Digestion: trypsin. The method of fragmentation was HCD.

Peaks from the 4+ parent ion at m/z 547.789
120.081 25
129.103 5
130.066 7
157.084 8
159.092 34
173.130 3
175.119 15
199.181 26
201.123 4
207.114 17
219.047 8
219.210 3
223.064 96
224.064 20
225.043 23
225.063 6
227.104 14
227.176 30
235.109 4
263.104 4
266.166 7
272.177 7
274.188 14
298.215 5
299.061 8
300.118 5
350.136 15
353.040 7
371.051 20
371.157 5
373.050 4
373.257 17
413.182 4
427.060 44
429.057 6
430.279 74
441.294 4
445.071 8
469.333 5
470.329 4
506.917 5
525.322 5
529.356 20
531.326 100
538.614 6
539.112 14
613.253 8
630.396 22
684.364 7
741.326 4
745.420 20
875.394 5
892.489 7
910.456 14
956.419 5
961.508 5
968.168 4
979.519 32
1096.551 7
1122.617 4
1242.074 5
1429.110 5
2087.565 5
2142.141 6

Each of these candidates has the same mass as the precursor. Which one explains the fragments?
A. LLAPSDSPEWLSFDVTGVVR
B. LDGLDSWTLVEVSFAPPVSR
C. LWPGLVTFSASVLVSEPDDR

A, peptide LLAPSDSPEWLSFDVTGVVR. b and y ions matched in the spectrum: 14 for A, 1 for B and 1 for C.

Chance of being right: 0.99
Identified fragments:
531.33 → y5
430.28 → y4
159.09 → W immonium
979.52 → y9
227.18 → b2
199.18 → a2
120.08 → F immonium
630.40 → y6
745.42 → y7
207.11 → internal SF-CO
373.26 → y3
175.12 → y1
350.14 → internal SFD
910.46 → b9
274.19 → y2
227.10 → internal PE
684.36 → b7
892.49 → y8
266.17 → y5++
298.22 → b3
371.16 → internal APSD
961.51 → y9-H2O
300.12 → internal PSD
413.18 → internal PEW
263.10 → internal FD
201.12 → internal LS
235.11 → internal SF
173.13 → internal LS-CO